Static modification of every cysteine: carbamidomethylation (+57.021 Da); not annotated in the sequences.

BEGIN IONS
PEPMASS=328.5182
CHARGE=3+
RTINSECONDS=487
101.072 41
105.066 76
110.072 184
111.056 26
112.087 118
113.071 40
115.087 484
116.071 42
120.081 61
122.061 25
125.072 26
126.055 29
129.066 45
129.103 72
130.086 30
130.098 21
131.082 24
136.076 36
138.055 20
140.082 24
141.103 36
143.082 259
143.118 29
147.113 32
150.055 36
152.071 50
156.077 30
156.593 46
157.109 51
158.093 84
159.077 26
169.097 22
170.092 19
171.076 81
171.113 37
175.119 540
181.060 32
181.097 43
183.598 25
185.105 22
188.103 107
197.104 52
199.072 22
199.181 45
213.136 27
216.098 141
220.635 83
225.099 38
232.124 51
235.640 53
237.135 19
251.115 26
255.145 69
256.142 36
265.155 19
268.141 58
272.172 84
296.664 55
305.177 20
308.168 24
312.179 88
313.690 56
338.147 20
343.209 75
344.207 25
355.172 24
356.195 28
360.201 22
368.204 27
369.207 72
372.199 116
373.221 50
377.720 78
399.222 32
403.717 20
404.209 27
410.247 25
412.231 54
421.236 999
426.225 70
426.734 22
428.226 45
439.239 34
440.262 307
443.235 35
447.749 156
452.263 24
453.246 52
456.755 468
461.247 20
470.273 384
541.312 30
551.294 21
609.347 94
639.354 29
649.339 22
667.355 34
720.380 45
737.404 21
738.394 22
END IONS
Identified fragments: 175.119 y1 +R | 373.221 y3 +PT | 470.273 y4 +P | 235.640 y4²⁺ | 313.690 y5²⁺ +R | 377.720 y6²⁺ +Q | 421.236 y7²⁺ +S | 456.755 y8²⁺ +A | 143.082 b2 +AA | 157.109 y1-H2O | 158.093 y1-NH3 | 356.195 y3-NH3 | 452.263 y4-H2O | 453.246 y4-NH3 | 609.347 y5-NH3 | 305.177 y5-NH3²⁺ | 737.404 y6-NH3 | 369.207 y6-NH3²⁺ | 412.231 y7-H2O²⁺ | 447.749 y8-H2O²⁺ | 125.072 b2-H2O | 115.087 a2 | 131.082 internal AS-CO | 159.077 internal AS | 188.103 internal SQ-CO | 216.098 internal SQ | 372.199 internal SQR | 443.235 internal ASQR | 101.072 imm(Q) | 112.087 imm(R-NH3)
Best candidate: AASQRPPTR
Est. probability: 0.98
Other candidates: -
PTMs: none; Chemical formula: C40H70N16O13; Backbone bonds with an ion: 7 of 8; Source protein: Phosphoinositide 3-kinase adapter protein 1 (PIK3AP1, Q6ZUJ8); Neutral mass: 982.533 Da; Residues whose order the peaks leave open: P7-T8

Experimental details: The sample was obtained from Homo sapiens. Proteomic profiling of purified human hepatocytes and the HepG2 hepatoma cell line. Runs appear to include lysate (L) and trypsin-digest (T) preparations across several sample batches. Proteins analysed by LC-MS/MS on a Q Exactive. The sample: method: Q Exactive, LC-MS/MS. The proteins underwent trypsin digestion. The peptide ions were fragmented by HCD.